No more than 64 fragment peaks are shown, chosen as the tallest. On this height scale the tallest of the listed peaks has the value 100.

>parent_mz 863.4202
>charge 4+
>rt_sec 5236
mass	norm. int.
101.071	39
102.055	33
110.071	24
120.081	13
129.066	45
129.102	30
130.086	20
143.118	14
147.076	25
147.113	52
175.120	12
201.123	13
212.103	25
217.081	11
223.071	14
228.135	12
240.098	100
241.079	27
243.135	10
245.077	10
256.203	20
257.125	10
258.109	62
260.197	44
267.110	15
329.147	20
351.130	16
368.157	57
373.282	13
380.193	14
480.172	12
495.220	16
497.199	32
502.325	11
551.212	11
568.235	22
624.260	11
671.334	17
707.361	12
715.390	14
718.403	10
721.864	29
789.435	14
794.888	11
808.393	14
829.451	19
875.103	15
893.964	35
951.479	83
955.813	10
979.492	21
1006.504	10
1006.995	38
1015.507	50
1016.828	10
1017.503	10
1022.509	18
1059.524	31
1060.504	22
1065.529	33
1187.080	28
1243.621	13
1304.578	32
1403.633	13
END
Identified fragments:
y1+ +K	147.11
y2+ +L	260.20
y3+ +I	373.28
y4+ +E	502.33
y6+ +SE	718.40
y7+ +A	789.44
y12++	715.39
y14++ +ID	829.45
y15++ +E	893.96
y16++ +N[Deamidated]	951.48
y17++ +Q	1015.51
y20++ +DEV	1187.08
y21++ +I	1243.62
y22+++ +H	875.10
y24+++ +IE	955.81
y25+++ +A	979.49
y26+++ +E	1022.51
b2+ +EQ	258.11
y1-H2O+	129.10
y1-NH3+	130.09
y17-H2O++	1006.50
y17-NH3++	1007.00
b2-H2O+	240.10
b2-NH3+	241.08
b3-H2O+	368.16
b4-H2O+	497.20
b5-H2O+	568.24
b9-H2O+	1060.50
b11-H2O+	1304.58
b12-H2O+	1403.63
a1+	102.06
int(SE)	217.08
int(VQ)	228.14
int(IE)	243.14
int(DE)	245.08
int(QQ)	257.13
int(EH)	267.11
int(QEA)	329.15
int(IEH)	380.19
int(EHID)	495.22
immonium Q	101.07
immonium H	110.07
Match: EQQEAIEHIDEVQN[Deamidated]EIDRLNEQASEEILK
Certainty: very strong, 98%
PTMs: deamidation on N14 | Elemental formula: C144H232N40O58 | Intensity explained: 74% | Bonds covered: 18 of 28 | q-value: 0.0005 | Residues whose order the peaks leave open: E1-Q2, I6-E7, D10-V12, I16-D17, R18-Q22, S24-E25

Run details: Species listed for the study: Homo sapiens and Mus musculus. Recorded for this sample: material: pancreatic islets. The proteins were cleaved with trypsin. Instrument: Q Exactive; fragmentation: HCD.